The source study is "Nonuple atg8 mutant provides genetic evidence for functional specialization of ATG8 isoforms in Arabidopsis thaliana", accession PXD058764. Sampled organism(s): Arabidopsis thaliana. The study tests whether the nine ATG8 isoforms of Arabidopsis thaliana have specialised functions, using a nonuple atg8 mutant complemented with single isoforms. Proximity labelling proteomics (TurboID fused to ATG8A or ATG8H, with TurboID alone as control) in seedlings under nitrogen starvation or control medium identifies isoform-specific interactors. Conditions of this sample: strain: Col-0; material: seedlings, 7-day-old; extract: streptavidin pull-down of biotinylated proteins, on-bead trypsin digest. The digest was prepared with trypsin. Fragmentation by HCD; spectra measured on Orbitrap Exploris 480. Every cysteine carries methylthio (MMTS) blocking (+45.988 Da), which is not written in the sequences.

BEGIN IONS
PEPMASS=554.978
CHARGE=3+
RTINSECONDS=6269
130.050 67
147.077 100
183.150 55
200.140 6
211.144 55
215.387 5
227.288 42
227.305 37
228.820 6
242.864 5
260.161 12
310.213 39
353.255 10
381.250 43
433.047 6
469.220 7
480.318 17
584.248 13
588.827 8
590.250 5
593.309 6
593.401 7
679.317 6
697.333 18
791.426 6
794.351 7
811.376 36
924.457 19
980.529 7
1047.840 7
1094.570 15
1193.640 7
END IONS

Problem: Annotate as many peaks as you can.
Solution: 147.077 y1, 260.161 y2, 211.144 b2, 310.213 b3, 381.250 b4, 480.318 b5, 593.401 b6, 588.827 b11++, 130.050 y1-NH3, 183.150 a2, 353.255 a4, 469.220 PSFH internal, 584.248 PSFHD internal, 697.333 PSFHDI internal

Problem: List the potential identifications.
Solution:
1. PLVAVLPSFHDINIQ - 0.99

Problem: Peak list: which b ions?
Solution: b2, b3, b4, b5, b6 and b11.

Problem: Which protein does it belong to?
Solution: tRNA (guanine(37)-N1)-methyltransferase (AT9943_LOCUS13765, A0A7G2ERT9), residues 756 to 770 (shared; other genes: 2).

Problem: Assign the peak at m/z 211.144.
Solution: The ion b2 gives the peak at m/z 211.144; it corresponds to the first 2 residues (PL), charge 1+.